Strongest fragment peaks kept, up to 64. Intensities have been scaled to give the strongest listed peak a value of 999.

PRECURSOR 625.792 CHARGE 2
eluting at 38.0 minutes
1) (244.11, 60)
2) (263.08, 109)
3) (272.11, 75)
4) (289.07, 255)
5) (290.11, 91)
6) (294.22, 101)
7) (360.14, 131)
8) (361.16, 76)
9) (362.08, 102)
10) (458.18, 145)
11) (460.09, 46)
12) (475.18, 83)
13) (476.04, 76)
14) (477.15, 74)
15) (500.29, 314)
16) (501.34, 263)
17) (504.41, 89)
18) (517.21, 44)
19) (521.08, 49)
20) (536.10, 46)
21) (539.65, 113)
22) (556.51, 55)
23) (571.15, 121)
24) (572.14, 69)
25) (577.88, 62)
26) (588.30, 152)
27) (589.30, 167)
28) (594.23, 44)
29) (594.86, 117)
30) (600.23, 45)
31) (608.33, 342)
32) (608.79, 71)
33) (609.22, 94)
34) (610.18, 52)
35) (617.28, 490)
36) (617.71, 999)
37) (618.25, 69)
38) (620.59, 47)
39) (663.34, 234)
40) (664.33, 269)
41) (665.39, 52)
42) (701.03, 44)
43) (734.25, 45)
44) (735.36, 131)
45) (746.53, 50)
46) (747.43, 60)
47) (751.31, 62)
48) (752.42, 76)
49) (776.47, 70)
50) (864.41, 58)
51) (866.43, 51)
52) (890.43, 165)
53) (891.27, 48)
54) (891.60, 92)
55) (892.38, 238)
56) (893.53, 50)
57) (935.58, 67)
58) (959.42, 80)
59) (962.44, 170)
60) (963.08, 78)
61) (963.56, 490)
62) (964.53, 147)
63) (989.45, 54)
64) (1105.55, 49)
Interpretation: C(+57.02)QADIYPNAAK (confidence 99%)
Formula: C53H83N15O18S; Bonds covered: 5 of 10; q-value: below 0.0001; From protein: Uncharacterized protein (AB1Y20_009172, A0AB34K3F7); Measured neutral mass: 1249.569 Da; Stretches of unproven order: C1-Q2, P7-K11
Fragment ions: 617.71 = prec-NH3^2+; 617.28 = prec-H2O^2+; 500.29 = y5; 289.07 = b2; 663.34 = y6; 962.44 = y9 or b8; 588.30 = b5; 458.18 = b4-NH3; 360.14 = b3; 571.15 = b5-NH3; 475.18 = b4; 776.47 = y7; 751.31 = b6; 734.25 = b6-NH3

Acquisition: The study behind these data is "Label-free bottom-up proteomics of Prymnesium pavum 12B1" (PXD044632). Species: Prymnesium parvum. The sample: strain: 12B1; material: lyophilized cell pellet; extract: tryptic peptides (urea/SDS lysate). Proteins were subjected to digestion with trypsin. Instrument used: Orbitrap Fusion. Fragmentation used: CID. MS2 resolution: low (0.5 m/z tolerance).